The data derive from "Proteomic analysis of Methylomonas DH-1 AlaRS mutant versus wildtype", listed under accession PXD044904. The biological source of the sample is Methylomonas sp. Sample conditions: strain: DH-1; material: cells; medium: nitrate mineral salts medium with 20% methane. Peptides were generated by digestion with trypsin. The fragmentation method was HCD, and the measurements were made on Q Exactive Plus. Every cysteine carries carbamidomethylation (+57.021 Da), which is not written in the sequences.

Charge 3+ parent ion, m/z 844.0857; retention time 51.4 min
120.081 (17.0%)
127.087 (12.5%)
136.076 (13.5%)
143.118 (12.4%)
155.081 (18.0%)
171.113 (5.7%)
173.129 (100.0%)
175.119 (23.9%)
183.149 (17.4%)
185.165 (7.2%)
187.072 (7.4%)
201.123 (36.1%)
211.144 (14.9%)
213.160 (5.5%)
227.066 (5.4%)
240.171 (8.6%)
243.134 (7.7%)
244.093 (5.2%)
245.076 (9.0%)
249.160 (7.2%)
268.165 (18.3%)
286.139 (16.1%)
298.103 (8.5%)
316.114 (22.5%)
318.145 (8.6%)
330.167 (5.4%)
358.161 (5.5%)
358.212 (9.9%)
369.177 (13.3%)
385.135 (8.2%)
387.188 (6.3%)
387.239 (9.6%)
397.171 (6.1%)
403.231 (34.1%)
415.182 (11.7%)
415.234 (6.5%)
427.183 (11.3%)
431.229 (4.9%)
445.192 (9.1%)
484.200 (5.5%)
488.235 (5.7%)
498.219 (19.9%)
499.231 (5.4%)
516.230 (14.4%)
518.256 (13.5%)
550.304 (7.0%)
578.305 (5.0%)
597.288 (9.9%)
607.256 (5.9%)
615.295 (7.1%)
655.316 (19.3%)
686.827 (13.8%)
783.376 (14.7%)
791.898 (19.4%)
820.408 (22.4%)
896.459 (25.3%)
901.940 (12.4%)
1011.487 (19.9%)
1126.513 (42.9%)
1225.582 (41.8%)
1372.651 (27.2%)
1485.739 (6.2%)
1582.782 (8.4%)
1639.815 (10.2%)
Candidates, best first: {"SIEDAVIYGPLFVDDLQHDLDR": "secure, 99%"}
Modified residues: none
Molecular formula: C113H172N28O38
Theoretical neutral mass: 2529.2387 Da
Intensity explained: 90%
Bonds covered: 19 of 21
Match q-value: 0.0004
Neutral mass: 2529.235 Da
Residues whose order the peaks leave open: S1-I2, L20-D21
Fragment assignments: y1 = 175.119; y3 = 403.231; y4 = 518.256; y5 = 655.316; y6 = 783.376; y7 = 896.459; y8 = 1011.487; y9 = 1126.513; y10 = 1225.582; y11 = 1372.651; y11++ = 686.827; y12 = 1485.739; y13 = 1582.782; y13++ = 791.898; y14 = 1639.815; y14++ = 820.408; y15++ = 901.940; b2 = 201.123; b3 = 330.167; b4 = 445.192; b5 = 516.230; b6 = 615.295; b4-H2O = 427.183; b5-H2O = 498.219; b6-H2O = 597.288; a2 = 173.129; a5 = 488.235; internal GP-CO = 127.087; internal AV-CO = 143.118; internal GP = 155.081; internal AV = 171.113; internal PL-CO = 183.149; internal VI-CO = 185.165; internal DA = 187.072; internal PL = 211.144; internal VI = 213.160; internal ED-H2O = 227.066; internal IE = 243.134; internal ED = 245.076; internal GPL = 268.165; internal DAV = 286.139; internal EDA-H2O = 298.103; internal EDA = 316.114; internal YGP = 318.145; internal IED = 358.161; internal PLF = 358.212; internal EDAV = 415.182; internal GPLF = 415.234; internal IYGP = 431.229; imm. F = 120.081; imm. Y = 136.076